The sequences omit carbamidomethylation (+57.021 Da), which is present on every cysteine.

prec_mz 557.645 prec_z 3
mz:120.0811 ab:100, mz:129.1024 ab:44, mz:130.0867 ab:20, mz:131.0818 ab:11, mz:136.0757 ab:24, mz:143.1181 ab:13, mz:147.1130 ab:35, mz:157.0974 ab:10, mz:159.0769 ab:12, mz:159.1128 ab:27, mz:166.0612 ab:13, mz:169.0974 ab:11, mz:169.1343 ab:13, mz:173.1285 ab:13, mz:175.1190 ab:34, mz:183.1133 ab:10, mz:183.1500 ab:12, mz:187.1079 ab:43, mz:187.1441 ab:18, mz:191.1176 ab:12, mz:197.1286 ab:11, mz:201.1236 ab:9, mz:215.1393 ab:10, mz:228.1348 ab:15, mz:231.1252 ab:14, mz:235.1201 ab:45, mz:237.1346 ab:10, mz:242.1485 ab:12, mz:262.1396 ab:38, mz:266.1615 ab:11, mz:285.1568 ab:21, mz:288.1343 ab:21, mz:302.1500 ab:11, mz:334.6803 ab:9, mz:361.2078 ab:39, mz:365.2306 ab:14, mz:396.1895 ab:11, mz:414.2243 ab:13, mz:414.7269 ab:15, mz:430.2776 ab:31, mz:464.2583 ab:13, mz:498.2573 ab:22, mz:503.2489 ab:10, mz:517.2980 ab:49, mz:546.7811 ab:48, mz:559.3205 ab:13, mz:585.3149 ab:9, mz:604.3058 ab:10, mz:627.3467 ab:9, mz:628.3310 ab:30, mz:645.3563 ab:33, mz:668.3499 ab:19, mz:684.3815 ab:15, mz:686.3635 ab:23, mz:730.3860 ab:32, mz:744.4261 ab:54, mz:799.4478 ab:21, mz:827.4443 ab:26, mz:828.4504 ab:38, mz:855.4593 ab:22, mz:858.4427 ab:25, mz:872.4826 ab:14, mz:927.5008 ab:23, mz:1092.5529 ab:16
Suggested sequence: KHVGYTLQVQGVVDK (0.99)
Modifications: none
Calculated monoisotopic mass: 1669.9152 Da
Share of listed intensity explained: 41%
Cleavages seen: 11 of 14
Protein: Uncharacterized protein (MXAN_4211, Q1D4N7)
Residues: 317-331
Observed mass: 1669.913 Da
Residues the ladder does not order: K1-H2, G4-Y5, G11-V12
Peak annotations: 129.1024 y1-H2O | 130.0867 y1-NH3 | 136.0757 Y immonium | 147.1130 y1 | 262.1396 y2 | 266.1615 b2 | 285.1568 int(VQG) | 334.6803 b6-H2O++ | 361.2078 y3 | 365.2306 b3 | 464.2583 b8++ | 517.2980 y5 | 585.3149 b5 | 627.3467 y6-H2O | 628.3310 y6-NH3 | 645.3563 y6 | 668.3499 b6-H2O | 686.3635 b6 | 744.4261 y7 | 799.4478 b7 | 855.4593 y8-NH3 | 872.4826 y8 | 927.5008 b8

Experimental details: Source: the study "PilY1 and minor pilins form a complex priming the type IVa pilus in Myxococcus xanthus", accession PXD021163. The origin of the sample is Myxococcus xanthus DK 1622. Sample conditions: strain: DK1622 derivative. Protease used: trypsin. Mass spectrometer used: Q Exactive.